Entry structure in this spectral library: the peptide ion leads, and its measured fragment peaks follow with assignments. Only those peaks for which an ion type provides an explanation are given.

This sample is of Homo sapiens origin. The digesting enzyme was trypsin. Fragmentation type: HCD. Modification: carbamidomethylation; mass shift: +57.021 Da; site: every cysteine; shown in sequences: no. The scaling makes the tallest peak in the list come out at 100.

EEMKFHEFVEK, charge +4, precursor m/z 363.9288
110.072	21	immonium H
120.082	81	immonium F
129.103	98	y(1)-H2O
130.087	33	y(1)-NH3
147.114	31	y(1)
241.084	10	b(2)-H2O
257.142	6	internal FH-CO
258.147	100	y(2)-H2O
260.145	4	internal MK
267.110	5	internal HE
276.157	26	y(2)
285.137	19	internal FH
372.127	4	b(3)-H2O
375.227	13	y(3)
392.679	36	b(6)-H2O^2
394.704	9	y(6)^2
413.235	4	internal KFH
414.181	15	internal FHE
457.201	58	b(7)-H2O^2
466.210	5	b(7)^2
468.239	7	y(7)^2
522.295	7	y(4)
530.736	18	b(8)-H2O^2
542.277	5	internal KFHE
561.250	10	internal FHEF
647.291	9	b(5)-H2O
651.339	8	y(5)
784.351	27	b(6)-H2O
913.395	17	b(7)-H2O
Estimated probability: 99%